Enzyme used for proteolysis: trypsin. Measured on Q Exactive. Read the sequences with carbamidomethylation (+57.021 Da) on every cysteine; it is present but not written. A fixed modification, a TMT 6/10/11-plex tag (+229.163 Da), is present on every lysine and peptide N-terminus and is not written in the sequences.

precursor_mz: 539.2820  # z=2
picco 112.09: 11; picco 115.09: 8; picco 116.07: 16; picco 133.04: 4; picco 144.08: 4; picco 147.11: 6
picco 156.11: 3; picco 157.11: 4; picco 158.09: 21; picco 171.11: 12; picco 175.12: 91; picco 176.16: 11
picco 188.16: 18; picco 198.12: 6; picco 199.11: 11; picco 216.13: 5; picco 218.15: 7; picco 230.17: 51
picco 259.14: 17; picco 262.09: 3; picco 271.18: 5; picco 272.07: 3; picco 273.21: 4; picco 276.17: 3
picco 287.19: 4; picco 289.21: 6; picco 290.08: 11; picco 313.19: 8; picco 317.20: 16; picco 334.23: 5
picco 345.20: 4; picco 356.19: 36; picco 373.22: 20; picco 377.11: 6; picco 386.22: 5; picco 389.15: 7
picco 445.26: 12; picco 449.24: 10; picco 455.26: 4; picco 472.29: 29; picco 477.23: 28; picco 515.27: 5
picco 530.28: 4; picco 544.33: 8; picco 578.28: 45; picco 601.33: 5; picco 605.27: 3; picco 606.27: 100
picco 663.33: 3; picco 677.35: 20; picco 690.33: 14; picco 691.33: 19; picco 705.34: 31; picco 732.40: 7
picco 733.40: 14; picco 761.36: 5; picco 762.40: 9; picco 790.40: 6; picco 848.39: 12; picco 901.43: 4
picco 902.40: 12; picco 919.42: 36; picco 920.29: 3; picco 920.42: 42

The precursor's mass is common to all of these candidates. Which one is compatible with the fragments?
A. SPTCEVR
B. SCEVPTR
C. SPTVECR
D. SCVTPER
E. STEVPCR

Pick B, SCEVPTR.

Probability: 99%
Labelled peaks: 112.09 -> imm. R-NH3, 133.04 -> imm. C(cam), 157.11 -> y1-H2O, 158.09 -> y1-NH3, 171.11 -> internal PT-CO, 175.12 -> y1, 199.11 -> internal PT, 230.17 -> intact tag, 259.14 -> y2-NH3, 262.09 -> internal CE-CO, 272.07 -> internal CE-H2O, 276.17 -> y2, 289.21 -> a1, 290.08 -> internal CE, 317.20 -> b1, 356.19 -> y3-NH3, 373.22 -> y3, 389.15 -> internal CEV, 449.24 -> a2, 455.26 -> y4-NH3, 472.29 -> y4, 477.23 -> b2, 530.28 -> parent-H2O²⁺, 578.28 -> a3, 601.33 -> y5, 606.27 -> b3, 677.35 -> a4, 705.34 -> b4, 761.36 -> y6